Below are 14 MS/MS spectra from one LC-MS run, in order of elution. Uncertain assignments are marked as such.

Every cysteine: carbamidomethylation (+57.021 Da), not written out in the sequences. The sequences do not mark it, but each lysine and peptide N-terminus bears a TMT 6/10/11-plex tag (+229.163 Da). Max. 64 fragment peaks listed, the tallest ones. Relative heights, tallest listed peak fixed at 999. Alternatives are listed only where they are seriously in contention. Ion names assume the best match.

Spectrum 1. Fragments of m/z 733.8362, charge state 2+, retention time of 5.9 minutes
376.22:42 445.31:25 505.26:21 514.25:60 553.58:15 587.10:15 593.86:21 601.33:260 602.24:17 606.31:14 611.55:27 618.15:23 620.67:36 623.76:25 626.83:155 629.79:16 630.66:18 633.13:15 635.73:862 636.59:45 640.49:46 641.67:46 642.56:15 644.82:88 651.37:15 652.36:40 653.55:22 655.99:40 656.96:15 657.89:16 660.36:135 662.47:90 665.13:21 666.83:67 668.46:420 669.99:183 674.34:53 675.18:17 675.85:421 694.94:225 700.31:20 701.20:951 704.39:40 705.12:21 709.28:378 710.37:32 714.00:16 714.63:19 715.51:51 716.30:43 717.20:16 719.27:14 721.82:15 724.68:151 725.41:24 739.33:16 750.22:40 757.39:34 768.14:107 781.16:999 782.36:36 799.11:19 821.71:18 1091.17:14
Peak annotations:
376.22	y1
445.31	b2
750.22	y4-H2O
757.39	y5-H3PO4
514.25	b3-H3PO4
601.33	y3 or b4-H3PO4
768.14	y4 or b5-H3PO4
724.68	precursor-H2O^2
First choice: SQS(ph)SS(ph)PQK [50%]; alternatively S(ph)QSSS(ph)PQK [15%]; alternatively SQSS(ph)S(ph)PQK [10%]; alternatively SQS(ph)S(ph)SPQK [10%]
The peaks do not settle the modification site.
Organism: Homo sapiens

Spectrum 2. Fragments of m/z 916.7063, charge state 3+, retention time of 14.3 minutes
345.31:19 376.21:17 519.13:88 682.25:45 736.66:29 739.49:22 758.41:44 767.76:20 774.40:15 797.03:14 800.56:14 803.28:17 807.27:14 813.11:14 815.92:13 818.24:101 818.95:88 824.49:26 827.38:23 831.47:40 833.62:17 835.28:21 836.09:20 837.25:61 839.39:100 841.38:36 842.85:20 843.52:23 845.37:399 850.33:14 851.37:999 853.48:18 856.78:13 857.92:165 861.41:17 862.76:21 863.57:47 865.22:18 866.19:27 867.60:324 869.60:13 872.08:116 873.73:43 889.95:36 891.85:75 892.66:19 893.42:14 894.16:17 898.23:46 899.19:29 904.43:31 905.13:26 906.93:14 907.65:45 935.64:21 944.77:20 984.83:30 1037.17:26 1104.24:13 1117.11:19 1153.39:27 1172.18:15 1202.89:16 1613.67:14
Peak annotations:
519.13	b8^2
1613.67	y14-H3PO4
1153.39	y21-H3PO4^2
904.43	b7-H2O
984.83	b16-H3PO4^2
First choice: DGYGGSRDS(ph)YS(ph)SSRSDLYSSGR [10%]; alternatively DGYGGSRDSYSS(ph)SRS(ph)DLYSSGR [10%]; alternatively DGYGGSRDSYS(ph)SSRS(ph)DLYSSGR [10%]; alternatively DGYGGSRDS(ph)YSSSRS(ph)DLYSSGR [10%]
The peaks do not settle the modification site.

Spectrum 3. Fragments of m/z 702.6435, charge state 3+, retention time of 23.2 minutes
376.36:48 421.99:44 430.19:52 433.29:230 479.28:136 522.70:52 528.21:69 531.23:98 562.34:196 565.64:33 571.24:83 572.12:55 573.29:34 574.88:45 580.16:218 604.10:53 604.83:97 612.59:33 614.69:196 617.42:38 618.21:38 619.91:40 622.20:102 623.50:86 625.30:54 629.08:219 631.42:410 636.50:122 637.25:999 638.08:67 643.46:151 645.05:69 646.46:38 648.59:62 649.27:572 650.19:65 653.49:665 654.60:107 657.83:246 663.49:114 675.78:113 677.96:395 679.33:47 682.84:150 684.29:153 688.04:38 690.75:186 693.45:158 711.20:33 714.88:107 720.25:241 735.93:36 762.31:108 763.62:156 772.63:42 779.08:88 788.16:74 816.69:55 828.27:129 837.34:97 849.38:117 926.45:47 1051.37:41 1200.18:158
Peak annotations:
376.36	y1
433.29	y2
562.34	y3
649.27	y4
762.31	y5
849.38	y6
1051.37	y8
779.08	y12^2
528.21	b6^2
629.08	b8^2
837.34	b12^2
631.42	y4-H2O
531.23	b2-H2O
421.99	b5-H3PO4^2
479.28	b6-H3PO4^2
522.70	b7-H3PO4^2
580.16	b8-H3PO4^2
720.25	b10-H2O^2
788.16	b12-H3PO4^2
828.27	b12-H2O^2
816.69	b13-H3PO4^2
650.19	y4+i
First choice: RYS(ph)GS(ph)DSDSISEGK [90%]
Modified residues: phosphorylation on S3 and phosphorylation on S5
Calculated mass: 2104.9121 Da
Organism: Homo sapiens
Residues whose order the peaks leave open: R1-Y2, S3-D6, S7-D8

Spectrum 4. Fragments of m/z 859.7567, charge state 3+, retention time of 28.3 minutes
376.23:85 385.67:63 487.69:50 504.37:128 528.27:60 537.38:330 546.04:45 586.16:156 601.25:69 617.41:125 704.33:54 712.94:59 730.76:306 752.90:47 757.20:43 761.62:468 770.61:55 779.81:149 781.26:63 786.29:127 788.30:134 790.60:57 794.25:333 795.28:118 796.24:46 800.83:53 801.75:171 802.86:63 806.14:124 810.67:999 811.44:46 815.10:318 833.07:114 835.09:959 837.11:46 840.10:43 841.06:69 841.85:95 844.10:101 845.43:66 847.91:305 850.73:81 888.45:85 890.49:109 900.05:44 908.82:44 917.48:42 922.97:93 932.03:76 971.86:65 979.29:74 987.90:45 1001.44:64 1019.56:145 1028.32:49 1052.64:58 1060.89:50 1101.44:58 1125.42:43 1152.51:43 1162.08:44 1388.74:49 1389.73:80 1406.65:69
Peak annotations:
376.23	y1
504.37	y2
617.41	y3
890.49	y6
1019.56	y7
1406.65	y11
586.16	b6^2
779.81	b10^2
908.82	b12^2
1101.44	b16^2
1389.73	y11-NH3
385.67	b3-H3PO4^2
537.38	b6-H3PO4^2
601.25	b7-H3PO4^2
730.76	b10-H3PO4^2
888.45	b13-H3PO4^2
932.03	b14-H3PO4^2
1052.64	b16-H3PO4^2
761.62	y12^2 or y5
First choice: KNS(ph)STDQGSDEEGSLQK [60%]; alternatively KNSST(ph)DQGSDEEGSLQK [20%]; alternatively KNSS(ph)TDQGSDEEGSLQK [15%]
The peaks do not settle the modification site.
Organism: Homo sapiens

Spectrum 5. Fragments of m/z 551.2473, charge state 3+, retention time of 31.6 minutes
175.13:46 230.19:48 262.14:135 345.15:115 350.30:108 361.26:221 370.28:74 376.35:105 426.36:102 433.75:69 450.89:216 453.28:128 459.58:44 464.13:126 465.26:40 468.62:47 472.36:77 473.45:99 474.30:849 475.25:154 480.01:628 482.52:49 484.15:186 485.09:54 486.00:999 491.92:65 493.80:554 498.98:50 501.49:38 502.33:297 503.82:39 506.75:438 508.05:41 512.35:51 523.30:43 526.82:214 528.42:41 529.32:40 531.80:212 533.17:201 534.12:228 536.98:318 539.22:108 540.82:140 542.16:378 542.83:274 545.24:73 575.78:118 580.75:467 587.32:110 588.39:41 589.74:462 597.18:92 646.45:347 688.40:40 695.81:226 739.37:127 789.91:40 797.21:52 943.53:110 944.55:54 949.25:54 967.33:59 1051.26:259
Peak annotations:
175.13	y1
262.14	y2
361.26	y3
474.30	y4
587.32	y5
688.40	y6
345.15	b1
797.21	b6
533.17	b8^2
589.74	b9^2
646.45	b10^2
695.81	b11^2
739.37	b12^2
528.42	b4-H3PO4
350.30	b6-H3PO4^2
433.75	b7-H3PO4^2
967.33	b8-H3PO4
484.15	b8-H3PO4^2
540.82	b9-H3PO4^2
580.75	b9-H2O^2
597.18	y10^2 or b10-H3PO4^2
475.25	y4+i
588.39	y5+i
First choice: DGGS(ph)GNS(ph)TIIVSR [90%]
Modified residues: phosphorylation on S4 and phosphorylation on S7
Calculated mass: 1650.7218 Da
Organism: Homo sapiens
Residues whose order the peaks leave open: G2-N6

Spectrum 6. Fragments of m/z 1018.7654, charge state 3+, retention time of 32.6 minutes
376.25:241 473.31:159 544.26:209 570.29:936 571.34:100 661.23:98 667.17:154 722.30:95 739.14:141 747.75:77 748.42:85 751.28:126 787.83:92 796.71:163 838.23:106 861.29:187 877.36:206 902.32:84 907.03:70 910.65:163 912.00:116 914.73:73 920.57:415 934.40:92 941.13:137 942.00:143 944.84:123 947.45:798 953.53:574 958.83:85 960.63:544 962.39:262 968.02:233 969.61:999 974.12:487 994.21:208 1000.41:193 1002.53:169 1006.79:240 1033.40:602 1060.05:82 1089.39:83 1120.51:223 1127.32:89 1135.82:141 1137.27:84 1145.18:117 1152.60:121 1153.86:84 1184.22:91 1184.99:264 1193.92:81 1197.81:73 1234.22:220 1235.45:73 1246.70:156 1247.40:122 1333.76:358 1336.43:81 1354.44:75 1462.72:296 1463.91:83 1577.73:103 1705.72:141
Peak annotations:
376.25	y1
570.29	y3
751.28	y4
838.23	y5
953.53	y6
796.71	y11^2
861.29	y12^2
1089.39	y17^2
1153.86	y18^2
1197.81	y19^2
661.23	b4
748.42	b5
877.36	b6
934.40	b7
1033.40	b8
1333.76	b11
667.17	b11^2
1462.72	b12
1577.73	b13
1705.72	b14
1152.60	b19^2
747.75	y11-H3PO4^2
787.83	y11-H2O^2
962.39	y15-H3PO4^2
1145.18	y18-H2O^2
1060.05	b18-H3PO4^2
1193.92	b20-H3PO4^2
473.31	y2 or b2
910.65	b15^2 or y13^2
958.83	y14-H2O^2 or b16-H2O^2
968.02	y14^2 or b16^2
1002.53	b17-H3PO4^2 or y15-H2O^2
1120.51	y7 or b9
571.34	y3+i
1463.91	b12+i
First choice: QDTSSEGVSNVEDQNDS(ph)DST(ph)PPK [90%]
Modified residues: phosphorylation on S17 and phosphorylation on T20
Calculated mass: 3053.2793 Da
Organism: Homo sapiens
Residues whose order the peaks leave open: Q1-S4, S9-V11, N15-S17

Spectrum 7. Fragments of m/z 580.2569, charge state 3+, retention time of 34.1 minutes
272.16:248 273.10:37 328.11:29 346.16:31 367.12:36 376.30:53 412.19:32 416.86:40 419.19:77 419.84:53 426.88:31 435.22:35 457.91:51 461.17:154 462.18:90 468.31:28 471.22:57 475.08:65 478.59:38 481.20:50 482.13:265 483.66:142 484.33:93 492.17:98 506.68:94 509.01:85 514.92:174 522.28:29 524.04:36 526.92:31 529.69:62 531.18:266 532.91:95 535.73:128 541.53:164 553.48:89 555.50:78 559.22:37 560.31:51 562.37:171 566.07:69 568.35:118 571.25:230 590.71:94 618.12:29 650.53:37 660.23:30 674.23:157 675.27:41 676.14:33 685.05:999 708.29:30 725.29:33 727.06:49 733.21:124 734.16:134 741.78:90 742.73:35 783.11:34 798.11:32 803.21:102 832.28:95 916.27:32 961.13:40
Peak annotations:
346.16	y3
461.17	y4
560.31	y5
435.22	y8^2
506.68	b8^2
272.16	y2-NH3
457.91	b8-H3PO4^2
541.53	b9-H3PO4^2
734.16	b13-H3PO4^2
590.71	b10-H3PO4^2 or b9^2
First choice: TAS(ph)LTSAAS(ph)VDGNR [35%]; alternatively TASLTS(ph)AAS(ph)VDGNR [20%]; alternatively TASLT(ph)SAAS(ph)VDGNR [20%]; alternatively T(ph)ASLTSAAS(ph)VDGNR [15%]
The peaks do not settle the modification site.
Organism: Homo sapiens

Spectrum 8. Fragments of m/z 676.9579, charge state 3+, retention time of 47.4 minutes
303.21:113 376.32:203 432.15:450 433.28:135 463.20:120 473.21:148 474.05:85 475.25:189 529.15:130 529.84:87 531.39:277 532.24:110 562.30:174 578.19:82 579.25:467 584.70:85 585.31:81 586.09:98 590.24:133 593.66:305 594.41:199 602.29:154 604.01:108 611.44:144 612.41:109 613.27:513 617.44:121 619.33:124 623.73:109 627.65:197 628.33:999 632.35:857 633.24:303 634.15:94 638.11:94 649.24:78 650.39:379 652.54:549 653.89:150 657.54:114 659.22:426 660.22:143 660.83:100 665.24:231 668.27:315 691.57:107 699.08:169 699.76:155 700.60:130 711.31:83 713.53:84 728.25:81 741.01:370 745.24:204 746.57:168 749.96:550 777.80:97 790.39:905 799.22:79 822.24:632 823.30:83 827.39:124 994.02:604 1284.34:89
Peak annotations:
303.21	y2
432.15	y3
531.39	y4
632.35	y5
745.24	y6
653.89	y11^2
578.19	b7^2
1284.34	b8
699.76	b9^2
749.96	b10^2
799.22	b11^2
827.39	b5-H3PO4
529.15	b7-H3PO4^2
593.66	b8-H3PO4^2
650.39	b9-H3PO4^2
741.01	b10-H2O^2
790.39	b11-H2O^2
433.28	y3+i
532.24	y4+i
633.24	y5+i
First choice: YYS(ph)DSDDELTVEQR [70%]; alternatively YYSDS(ph)DDELTVEQR [20%]
The peaks do not settle the modification site.
Organism: Homo sapiens

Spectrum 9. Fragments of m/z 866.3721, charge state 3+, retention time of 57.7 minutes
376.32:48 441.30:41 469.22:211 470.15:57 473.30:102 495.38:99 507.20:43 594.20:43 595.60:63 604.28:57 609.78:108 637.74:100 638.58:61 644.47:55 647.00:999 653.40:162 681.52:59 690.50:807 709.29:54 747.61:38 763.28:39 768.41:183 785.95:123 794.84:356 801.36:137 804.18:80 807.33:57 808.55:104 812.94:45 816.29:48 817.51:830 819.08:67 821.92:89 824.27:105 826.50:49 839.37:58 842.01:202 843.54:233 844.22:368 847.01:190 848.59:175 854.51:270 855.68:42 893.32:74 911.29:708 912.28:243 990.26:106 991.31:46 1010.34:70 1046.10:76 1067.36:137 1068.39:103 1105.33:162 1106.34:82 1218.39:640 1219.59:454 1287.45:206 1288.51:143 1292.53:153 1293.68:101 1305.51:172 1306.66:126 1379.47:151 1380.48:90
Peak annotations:
507.20	y5
594.20	y6
709.29	y7
824.27	y8
911.29	y9
1010.34	y10
1067.36	y11
1292.53	y13
647.00	y13^2
1379.47	y14
690.50	y14^2
804.18	y16^2
990.26	b6
1105.33	b7
1218.39	b8
609.78	b8^2
1305.51	b9
844.22	b13^2
1046.10	b17^2
893.32	y9-H2O
637.74	y13-H2O^2
763.28	b5-H3PO4
1287.45	b9-H2O
794.84	b13-H3PO4^2 or b12^2
912.28	y9+i
991.31	b6+i
1068.39	y11+i
1106.34	b7+i
1219.59	b8+i
1288.51	b9-H2O+i
1293.68	y13+i
1306.66	b9+i
1380.48	y14+i
First choice: DTTS(ph)FEDISPQGVSDDSSTGSR [45%]; alternatively DTT(ph)SFEDISPQGVSDDSSTGSR [25%]; alternatively DT(ph)TSFEDISPQGVSDDSSTGSR [25%]
The peaks do not settle the modification site.
Organism: Homo sapiens

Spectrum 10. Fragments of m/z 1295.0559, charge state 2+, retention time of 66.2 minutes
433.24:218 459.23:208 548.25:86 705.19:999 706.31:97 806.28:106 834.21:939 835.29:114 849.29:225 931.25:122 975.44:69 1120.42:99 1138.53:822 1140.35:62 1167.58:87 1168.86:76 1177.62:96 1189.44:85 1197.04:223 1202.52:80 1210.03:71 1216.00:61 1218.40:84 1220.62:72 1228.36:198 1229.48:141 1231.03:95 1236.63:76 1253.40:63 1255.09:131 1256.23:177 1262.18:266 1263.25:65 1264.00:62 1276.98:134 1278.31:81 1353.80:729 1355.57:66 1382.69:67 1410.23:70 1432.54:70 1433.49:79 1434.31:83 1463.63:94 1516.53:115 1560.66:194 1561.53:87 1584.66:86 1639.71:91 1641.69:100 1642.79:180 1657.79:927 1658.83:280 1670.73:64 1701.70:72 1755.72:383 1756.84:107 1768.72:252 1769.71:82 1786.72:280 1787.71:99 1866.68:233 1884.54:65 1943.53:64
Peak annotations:
433.24	y2
548.25	y3
849.29	y6
1236.63	y9
1755.72	y14
1884.54	y15
459.23	b2
705.19	b4
834.21	b5
931.25	b6
1353.80	b10
1516.53	b11
975.44	y8-H3PO4
1138.53	y9-H3PO4
1218.40	y9-H2O
1253.40	y10-H3PO4
1463.63	y12-H3PO4
1560.66	y13-H3PO4
1641.69	y13-NH3
1657.79	y14-H3PO4
1786.72	y15-H3PO4
1866.68	y15-H2O
1220.62	b9-H2O
1642.79	b13-H3PO4
1943.53	b16-H3PO4
806.28	a5
706.31	b4+i
835.29	b5+i
1756.84	y14+i
1787.71	y15-H3PO4+i
First choice: NDMDEPPPLDYGS(ph)GEDDGK [99%]
Modified residues: phosphorylation on S13
Calculated mass: 2588.1031 Da
Organism: Homo sapiens
Residues whose order the peaks leave open: N1-D2, M3-D4, P7-D10, G12-S13, G14-D16, G18-K19

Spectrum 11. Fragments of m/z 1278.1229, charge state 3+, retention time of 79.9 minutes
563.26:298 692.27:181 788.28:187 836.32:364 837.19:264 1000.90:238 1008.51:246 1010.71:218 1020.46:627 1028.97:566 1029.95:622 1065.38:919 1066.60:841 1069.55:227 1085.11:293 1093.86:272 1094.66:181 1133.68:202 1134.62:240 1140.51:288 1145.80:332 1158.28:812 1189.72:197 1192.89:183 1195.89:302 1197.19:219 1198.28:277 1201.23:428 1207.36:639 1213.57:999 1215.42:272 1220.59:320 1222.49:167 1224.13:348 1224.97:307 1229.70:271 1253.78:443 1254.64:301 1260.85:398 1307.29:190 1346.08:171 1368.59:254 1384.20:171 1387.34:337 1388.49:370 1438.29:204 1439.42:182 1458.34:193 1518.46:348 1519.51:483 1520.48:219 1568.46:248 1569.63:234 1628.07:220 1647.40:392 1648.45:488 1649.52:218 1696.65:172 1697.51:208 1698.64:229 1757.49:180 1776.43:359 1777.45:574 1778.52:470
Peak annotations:
563.26	y4
692.27	y5
836.32	y7
1008.51	y9
1065.38	y10
1368.59	y13
1000.90	y20^2
1028.97	y21^2
1093.86	y22^2
1158.28	y23^2
1387.34	b9
1647.40	b11
1776.43	b12
1189.72	b19^2
1140.51	b19-H3PO4^2
1518.46	b10 or b27-H2O^2
1648.45	b11+i
First choice: S(ph)DDTS(ph)DDDFMEEGGEEDGGSDGMGGDGSEFLQR [35%]; alternatively SDDT(ph)S(ph)DDDFMEEGGEEDGGSDGMGGDGSEFLQR [30%]; alternatively S(ph)DDT(ph)SDDDFMEEGGEEDGGSDGMGGDGSEFLQR [25%]
The peaks do not settle the modification site.
Organism: Homo sapiens

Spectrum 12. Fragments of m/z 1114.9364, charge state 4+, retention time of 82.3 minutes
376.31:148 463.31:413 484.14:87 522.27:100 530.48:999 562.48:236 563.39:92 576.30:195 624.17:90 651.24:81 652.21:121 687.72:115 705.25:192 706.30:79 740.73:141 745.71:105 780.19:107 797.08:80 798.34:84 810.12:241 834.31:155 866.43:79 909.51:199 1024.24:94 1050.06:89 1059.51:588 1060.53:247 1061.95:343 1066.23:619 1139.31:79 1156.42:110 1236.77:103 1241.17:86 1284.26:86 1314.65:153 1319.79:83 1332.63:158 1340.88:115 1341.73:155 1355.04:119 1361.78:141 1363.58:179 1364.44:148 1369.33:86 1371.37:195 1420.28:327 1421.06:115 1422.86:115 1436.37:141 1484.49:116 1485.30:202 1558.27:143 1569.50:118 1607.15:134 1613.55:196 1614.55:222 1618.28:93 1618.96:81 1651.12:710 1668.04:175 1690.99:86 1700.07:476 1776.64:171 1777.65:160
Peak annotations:
376.31	y1
463.31	y2
576.30	y3
705.25	y4
834.31	y5
1059.51	y7
530.48	y7^2
810.12	y12^2
866.43	y13^2
1061.95	y16^2
1340.88	y20^2
1422.86	y21^2
522.27	b2
651.24	b3
780.19	b4
1024.24	b6
1139.31	b7
1369.33	b9
1613.55	b11
1776.64	b12
1363.58	b19^2
1420.28	b20^2
1700.07	b25^2
1241.17	b18-H3PO4^2
1314.65	b19-H3PO4^2
1484.49	b10 or b21^2
706.30	y4+i
1060.53	y7+i
1614.55	b11+i
1777.65	b12+i
First choice: EYEEEDDDDDEYDS(ph)EM(ox)EDFIEDEGEPQEEISK [98%]
Modified residues: phosphorylation on S14 and oxidation on M16
Calculated mass: 4455.7198 Da
Organism: Homo sapiens
Residues whose order the peaks leave open: E1-Y2, E5-D6, D10-E11, D13-M16, E17-F19, E21-E25, P26-Q27

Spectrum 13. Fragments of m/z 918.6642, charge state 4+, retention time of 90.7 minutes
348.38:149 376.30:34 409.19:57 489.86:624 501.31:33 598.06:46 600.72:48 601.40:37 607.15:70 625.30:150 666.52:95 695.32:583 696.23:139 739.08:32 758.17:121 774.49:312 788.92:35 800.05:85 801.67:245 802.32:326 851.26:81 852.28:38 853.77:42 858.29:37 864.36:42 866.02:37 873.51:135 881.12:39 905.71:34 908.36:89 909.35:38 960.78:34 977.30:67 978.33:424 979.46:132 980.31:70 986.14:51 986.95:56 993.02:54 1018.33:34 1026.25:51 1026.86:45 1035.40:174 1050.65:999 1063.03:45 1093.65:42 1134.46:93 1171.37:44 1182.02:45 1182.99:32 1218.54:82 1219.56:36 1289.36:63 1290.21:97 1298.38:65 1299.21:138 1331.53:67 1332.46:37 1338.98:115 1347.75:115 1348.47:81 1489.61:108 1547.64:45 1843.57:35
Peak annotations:
501.31	y5
695.32	y7
348.38	y7^2
978.33	y10
489.86	y10^2
802.32	y16^2
1063.03	y20^2
758.17	b5
1018.33	b7
1218.54	b9
1331.53	b10
666.52	b10^2
1547.64	b12
774.49	b12^2
1843.57	b14
1182.02	b19^2
1347.75	b22^2
1489.61	b25^2
864.36	y9-NH3
873.51	b14-H3PO4^2
1298.38	b22-H3PO4^2
1035.40	b16^2 or b17-H3PO4^2
1338.98	b22-H2O^2 or b22-NH3^2
696.23	y7+i
1219.56	b9+i
1332.46	b10+i
First choice: DPDSNPYSLLDTS(ph)EPEPPVDSEPGEPPPASAR [85%]
Modified residues: phosphorylation on S13
Calculated mass: 3670.6403 Da
Organism: Homo sapiens
Residues whose order the peaks leave open: D1-N5, P6-Y7, S8-L9, D11-T12, S13-E14, P15-E16, P17-V19, D20-E22, P23-E25, P28-R32

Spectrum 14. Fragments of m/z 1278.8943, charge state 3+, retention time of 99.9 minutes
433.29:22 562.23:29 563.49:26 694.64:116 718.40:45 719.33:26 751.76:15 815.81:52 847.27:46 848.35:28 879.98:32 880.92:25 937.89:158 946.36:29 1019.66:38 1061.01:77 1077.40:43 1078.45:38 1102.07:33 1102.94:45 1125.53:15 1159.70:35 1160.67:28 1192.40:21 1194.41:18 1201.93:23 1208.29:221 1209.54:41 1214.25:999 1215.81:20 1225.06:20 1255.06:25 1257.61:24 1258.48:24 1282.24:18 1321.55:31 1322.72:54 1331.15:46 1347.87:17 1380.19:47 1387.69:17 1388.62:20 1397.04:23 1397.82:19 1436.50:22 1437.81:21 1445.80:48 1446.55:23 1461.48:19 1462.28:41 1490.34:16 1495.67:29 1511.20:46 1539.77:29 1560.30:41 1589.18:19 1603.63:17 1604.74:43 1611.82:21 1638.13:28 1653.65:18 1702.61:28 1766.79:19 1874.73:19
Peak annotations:
433.29	y2
562.23	y3
718.40	y5
847.27	y6
946.36	y7
1077.40	y8
1192.40	y9
1321.55	y10
1436.50	y11
1125.53	b8
694.64	b10^2
879.98	b13^2
937.89	b14^2
1257.61	b18^2
1208.29	b18-H3PO4^2
1445.80	b22-H3PO4^2
719.33	y5+i
848.35	y6+i
First choice: VREPGEVEFDIEEDYT(ph)T(ph)DEDMVEGVEGK [65%]; alternatively VREPGEVEFDIEEDY(ph)T(ph)TDEDMVEGVEGK [20%]; alternatively VREPGEVEFDIEEDY(ph)TT(ph)DEDMVEGVEGK [15%]
The peaks do not settle the modification site.
Organism: Homo sapiens

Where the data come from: Sample organism: Homo sapiens. Sample conditions: strain: HEK293T; material: cells; extract: phosphopeptide enrichment (Fe-NTA); fraction: 2. The sample was digested using trypsin. Fragmentation: CID; instrument: Orbitrap Fusion Lumos. Fragments were measured at unit resolution, so match them within 0.5 m/z.